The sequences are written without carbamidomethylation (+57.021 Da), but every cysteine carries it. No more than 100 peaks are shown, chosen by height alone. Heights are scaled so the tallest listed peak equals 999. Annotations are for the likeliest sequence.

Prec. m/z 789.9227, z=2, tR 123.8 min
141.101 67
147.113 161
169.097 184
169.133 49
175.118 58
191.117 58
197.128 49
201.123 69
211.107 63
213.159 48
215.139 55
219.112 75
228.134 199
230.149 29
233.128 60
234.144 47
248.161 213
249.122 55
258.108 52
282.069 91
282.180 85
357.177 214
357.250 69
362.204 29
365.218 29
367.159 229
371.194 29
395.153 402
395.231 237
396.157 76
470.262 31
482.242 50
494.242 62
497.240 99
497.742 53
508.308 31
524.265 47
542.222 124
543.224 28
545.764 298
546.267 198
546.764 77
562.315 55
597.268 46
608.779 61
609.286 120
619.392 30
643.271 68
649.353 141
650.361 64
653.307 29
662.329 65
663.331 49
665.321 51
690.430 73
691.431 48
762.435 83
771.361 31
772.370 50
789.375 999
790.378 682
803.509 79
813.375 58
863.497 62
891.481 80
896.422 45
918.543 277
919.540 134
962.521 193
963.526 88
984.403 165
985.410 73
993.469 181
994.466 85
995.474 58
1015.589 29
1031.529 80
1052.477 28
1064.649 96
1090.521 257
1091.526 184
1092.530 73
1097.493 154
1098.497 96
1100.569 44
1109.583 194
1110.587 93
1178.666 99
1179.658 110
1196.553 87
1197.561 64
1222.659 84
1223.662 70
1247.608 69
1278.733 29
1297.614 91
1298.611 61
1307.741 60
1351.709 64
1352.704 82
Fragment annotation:
147.113  y1
234.144  y2
362.204  y3
562.315  y5
649.353  y6
762.435  y7
891.481  y8
962.521  y9
1109.583  y10
1222.659  y11
1351.709  y12
228.134  b2
357.177  b3
470.262  b4
211.107  b2-NH3
371.194  QEL internal
650.361  y6 isotope
963.526  y9 isotope
1110.587  y10 isotope
1223.662  y11 isotope
1352.704  y12 isotope
Peptide: VQELFAEISSLQSK
Estimated confidence: high
Modified residues: none; Chemical formula: C70H115N17O24; Calculated monoisotopic mass: 1577.8301 Da; Bonds covered: 11 of 13; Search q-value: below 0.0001; From protein: ABC transporter ATP-binding protein (Bd0995, Q6MP69); Location: 571-584; Organism: Bdellovibrio bacteriovorus; Precursor neutral mass: 1577.831 Da
Another precursor seems to contribute: VLVLHGAIDPYVPPAEVDGFMK (3+), giving b2 213.159, y4 482.242, y5 597.268, b6 619.392, b7 690.430, b8 803.509, y8 896.422, b9 918.543, y9 993.469, b10 1015.589, y10 1090.521

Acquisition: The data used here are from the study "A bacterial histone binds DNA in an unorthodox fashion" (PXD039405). Sample conditions: organism: Bdellovibrio bacteriovorus; material: cells; extract: whole cell extract; method: Q Exactive, HCD, 120 min gradient. Cleavage enzyme: trypsin. Dissociation method: HCD.